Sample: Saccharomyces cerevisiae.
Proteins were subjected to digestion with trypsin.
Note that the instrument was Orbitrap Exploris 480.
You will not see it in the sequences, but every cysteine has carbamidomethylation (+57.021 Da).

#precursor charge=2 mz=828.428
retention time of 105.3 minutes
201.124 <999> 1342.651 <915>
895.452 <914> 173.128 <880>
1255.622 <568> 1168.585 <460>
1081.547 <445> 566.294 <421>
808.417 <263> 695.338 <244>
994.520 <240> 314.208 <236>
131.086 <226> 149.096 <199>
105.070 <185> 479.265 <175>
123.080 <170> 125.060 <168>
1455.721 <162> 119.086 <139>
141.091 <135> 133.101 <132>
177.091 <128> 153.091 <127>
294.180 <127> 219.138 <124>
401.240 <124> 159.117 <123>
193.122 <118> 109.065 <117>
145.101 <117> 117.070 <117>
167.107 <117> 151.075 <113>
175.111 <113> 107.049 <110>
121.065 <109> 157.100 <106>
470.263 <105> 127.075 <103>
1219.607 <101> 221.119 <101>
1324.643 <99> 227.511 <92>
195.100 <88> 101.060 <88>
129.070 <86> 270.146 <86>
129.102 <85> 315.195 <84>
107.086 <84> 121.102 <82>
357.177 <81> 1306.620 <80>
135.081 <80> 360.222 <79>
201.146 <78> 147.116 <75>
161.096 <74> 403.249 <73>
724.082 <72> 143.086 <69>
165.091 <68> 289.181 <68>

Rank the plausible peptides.
SLLSSSSVSLESGQFK
Confidence in the match: very high, 99%
Could also be: none in contention

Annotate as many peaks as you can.
129.102 -> y1-H2O; 173.128 -> a2; 201.124 -> b2; 294.180 -> y2; 314.208 -> b3; 401.240 -> b4; 470.263 -> b5-H2O; 479.265 -> y4; 566.294 -> y5; 695.338 -> y6; 808.417 -> y7; 895.452 -> y8; 994.520 -> y9; 1081.547 -> y10; 1168.585 -> y11; 1255.622 -> y12; 1324.643 -> y13-H2O; 1342.651 -> y13; 1455.721 -> y14

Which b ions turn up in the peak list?
b2, b3 and b4.

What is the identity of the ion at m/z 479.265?
m/z 479.265, ion y4, the last 4 residues (GQFK), charge 1+.

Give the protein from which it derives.
Mitochondrial translation factor ATP22 (ATP22, P50273), residues 455 to 470.

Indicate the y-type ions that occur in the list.
y2, y4, y5, y6, y7, y8, y9, y10, y11, y12, y13 and y14.